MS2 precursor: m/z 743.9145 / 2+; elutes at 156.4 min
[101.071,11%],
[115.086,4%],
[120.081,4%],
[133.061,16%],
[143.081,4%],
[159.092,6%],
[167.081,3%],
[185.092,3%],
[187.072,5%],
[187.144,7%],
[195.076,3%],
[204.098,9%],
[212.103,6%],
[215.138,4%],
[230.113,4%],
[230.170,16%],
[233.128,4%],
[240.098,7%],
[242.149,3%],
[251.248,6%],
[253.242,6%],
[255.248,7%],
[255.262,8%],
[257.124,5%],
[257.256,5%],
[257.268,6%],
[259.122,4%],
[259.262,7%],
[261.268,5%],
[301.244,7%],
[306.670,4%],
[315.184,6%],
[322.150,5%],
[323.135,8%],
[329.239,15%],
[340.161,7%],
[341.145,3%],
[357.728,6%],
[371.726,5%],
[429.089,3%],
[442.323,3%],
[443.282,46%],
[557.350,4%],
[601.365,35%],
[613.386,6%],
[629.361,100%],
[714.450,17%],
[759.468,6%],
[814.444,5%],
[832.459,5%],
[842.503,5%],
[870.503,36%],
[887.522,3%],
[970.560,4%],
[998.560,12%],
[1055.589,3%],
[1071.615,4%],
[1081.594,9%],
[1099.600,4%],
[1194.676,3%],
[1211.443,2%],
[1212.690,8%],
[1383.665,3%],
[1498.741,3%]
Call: (tmt)-VNWIQQTIAAN, probability 99%
Mods: a TMT 6/10/11-plex tag on the N-terminus | Calculated mass: 1485.8143 Da | Matched intensity: 66% | Bonds covered: 9 of 10 | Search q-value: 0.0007 | Protein: Trypsin (P00761) | Taxon: Sus scrofa | Cleavage: one end was not made by the enzyme
Peak identities: 133.061 (y1), 204.098 (y2), 329.239 (b1), 443.282 (b2), 629.361 (b3), 870.503 (b5), 998.560 (b6), 1099.600 (b7), 1212.690 (b8), 187.072 (y2-NH3), 257.124 (y3-H2O), 1081.594 (b7-H2O), 1194.676 (b8-H2O), 301.244 (a1), 601.365 (a3), 1071.615 (a7), 115.086 (int(AA-CO)), 143.081 (int(AA)), 187.144 (int(TI-CO)), 212.103 (int(QT-H2O)), 215.138 (int(TI)), 230.113 (int(QT)), 242.149 (int(IQ)), 101.071 (Imm-Q), 159.092 (Imm-W), 230.170 (whole tag)

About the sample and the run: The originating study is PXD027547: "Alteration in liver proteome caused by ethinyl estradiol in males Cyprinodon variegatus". Taxon: Cyprinodon variegatus. Conditions of this sample: run type: fraction series; material: liver; sex: male; TMT mix: 5 ethinyl estradiol 100 ng/L pools and 5 solvent control (DMSO) pools; time: 7 days exposure. The protein sample was treated with trypsin for digestion. Instrument: LTQ Orbitrap Elite.